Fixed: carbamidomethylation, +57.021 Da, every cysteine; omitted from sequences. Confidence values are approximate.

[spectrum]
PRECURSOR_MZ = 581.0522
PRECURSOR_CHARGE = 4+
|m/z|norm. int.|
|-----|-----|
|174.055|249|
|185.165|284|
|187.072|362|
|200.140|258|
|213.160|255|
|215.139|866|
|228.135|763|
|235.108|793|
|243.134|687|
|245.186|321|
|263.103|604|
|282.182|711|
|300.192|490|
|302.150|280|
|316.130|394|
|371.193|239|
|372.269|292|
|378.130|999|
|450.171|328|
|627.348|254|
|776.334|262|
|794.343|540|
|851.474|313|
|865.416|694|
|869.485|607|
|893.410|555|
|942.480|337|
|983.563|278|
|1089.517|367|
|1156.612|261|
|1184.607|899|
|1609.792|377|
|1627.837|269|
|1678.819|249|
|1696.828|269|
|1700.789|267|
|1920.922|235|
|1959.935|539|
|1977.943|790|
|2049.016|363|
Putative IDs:
1. LEQGKAKNPW(diox)PNVDSHSGVLL (very likely, 85%)
2. anything else (long shot, 15%)
Modifications: dioxidation on W10 | Formula: C102H161N29O33 | Calculated mass: 2320.1812 Da | Intensity explained: 39% | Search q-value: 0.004 | Protein: Probable citrate synthase, mitochondrial (cts-1, P34575) | Order taken from the database: L1-E2, G4-A6, K7-N8, P9-W10, P11-D14, H16-S17
Ions assigned: {"a2": 215.139, "b2": 243.134, "y2": 245.186, "b3": 371.193, "b6": 627.348, "b8-H2O": 851.474, "b8": 869.485, "a10": 1156.612, "b10": 1184.607, "b14": 1609.792, "b15-H2O": 1678.819, "b15": 1696.828, "b17": 1920.922, "b18-H2O": 1959.935, "b18": 1977.943}

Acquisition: The sample material stems from Caenorhabditis elegans. Meiotic nuclei isolated from young adults; anti-HA immunoprecipitation of SYP-4::HA, SDS-PAGE, in-gel trypsin or chymotrypsin digestion; nanoLC C18 (HSS T3) coupled to Orbitrap Fusion Lumos, positive mode, data-dependent MS/MS; Mascot search with phospho (STY). Sample conditions: strain: syp-4::ha(ie29); gfp::cosa-1(meIs8); genotype: HA-tagged SYP-4, GFP-tagged COSA-1; material: meiotic nuclei from germline; time: young adult (48 hours after L1); medium: peptone-enriched nematode growth medium with E. coli OP50; treatment: bait: anti-HA antibody (SYP-4::HA); extract: anti-HA immunoprecipitation, in-gel digestion. Proteins were cut into peptides with chymotrypsin.